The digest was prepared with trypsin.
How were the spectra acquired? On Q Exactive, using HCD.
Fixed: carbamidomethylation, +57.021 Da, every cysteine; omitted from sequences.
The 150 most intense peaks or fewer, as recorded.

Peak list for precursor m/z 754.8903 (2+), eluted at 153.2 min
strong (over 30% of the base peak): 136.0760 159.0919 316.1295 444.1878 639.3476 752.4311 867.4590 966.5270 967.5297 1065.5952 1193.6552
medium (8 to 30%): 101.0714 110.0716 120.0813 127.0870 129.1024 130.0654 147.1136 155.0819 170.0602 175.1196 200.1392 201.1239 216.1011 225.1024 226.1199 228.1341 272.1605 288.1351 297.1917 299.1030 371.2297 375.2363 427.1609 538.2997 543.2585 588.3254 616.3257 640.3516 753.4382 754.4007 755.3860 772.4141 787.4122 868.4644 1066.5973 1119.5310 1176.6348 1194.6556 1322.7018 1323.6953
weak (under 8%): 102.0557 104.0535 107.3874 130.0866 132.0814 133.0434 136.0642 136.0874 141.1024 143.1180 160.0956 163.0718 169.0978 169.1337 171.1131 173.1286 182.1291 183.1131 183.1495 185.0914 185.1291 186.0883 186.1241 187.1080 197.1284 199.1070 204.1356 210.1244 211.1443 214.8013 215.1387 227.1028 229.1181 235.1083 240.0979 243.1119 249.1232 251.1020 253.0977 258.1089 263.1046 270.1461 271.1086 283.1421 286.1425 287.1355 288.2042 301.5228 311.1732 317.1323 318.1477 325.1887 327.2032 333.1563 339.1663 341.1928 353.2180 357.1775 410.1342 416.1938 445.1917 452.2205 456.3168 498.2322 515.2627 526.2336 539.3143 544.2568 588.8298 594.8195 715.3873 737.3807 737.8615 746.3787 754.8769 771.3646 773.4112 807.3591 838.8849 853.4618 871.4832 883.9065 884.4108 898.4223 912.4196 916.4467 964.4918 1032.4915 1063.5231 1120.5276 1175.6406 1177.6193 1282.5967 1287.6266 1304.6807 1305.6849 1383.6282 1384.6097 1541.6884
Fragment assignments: y8 = 966.5270 | y7 = 867.4590 | y9 = 1065.5952 | imm W = 159.0919 | y10 = 1193.6552 | imm Y = 136.0760 | y8+i = 967.5297 | y6 = 752.4311 | b3 = 444.1878 | b2 = 316.1295 | y5 = 639.3476 | imm Q = 101.0714 | y10+i = 1194.6556 | y9+i = 1066.5973 | y7+i = 868.4644 | y11 = 1322.7018 | b3-NH3 = 427.1609 | a2 = 288.1351 | y10-H2O^2 = 588.3254 | y1 = 175.1196 | y4 = 538.2997 | y10-NH3 = 1176.6348 | internal-QV-CO = 200.1392 | internal-QV = 228.1341 | b4 = 543.2585 | y11+i = 1323.6953 | y3 = 375.2363 | internal-SL = 201.1239 | y6+i = 753.4382 | y5+i = 640.3516 | internal-YS = 251.1020 | internal-SL-H2O = 183.1131 | y10-H2O^2+i = 588.8298 | parent-NH3^2 = 746.3787 | a4 = 515.2627 | internal-LT-H2O = 197.1284 | b4-NH3 = 526.2336 | b3+i = 445.1917 | internal-SL-CO = 173.1286 | internal-EQV = 357.1775 | imm E = 102.0557 | y2 = 288.2042 | y10-H2O = 1175.6406 | internal-EQ = 258.1089 | internal-EQV-H2O = 339.1663 | internal-EQ-H2O = 240.0979 | y11-H2O+i = 1305.6849 | y11-H2O = 1304.6807 | internal-DL = 229.1181 | internal-LT = 215.1387 | imm W+i = 160.0956 | b2+i = 317.1323 | b4+i = 544.2568 | a3 = 416.1938 | internal-QVV = 327.2032
Peptide call: WEQVVDLTYSLR
Probability: 99%
Elemental formula: C69H105N17O21; Matched intensity: 63%; Protein match: HECT domain E3 ubiquitin protein ligase 3 (HECTD3, A0A8V1AC51); Species: Gallus gallus; Observed mass: 1507.766 Da; Residues the ladder does not order: none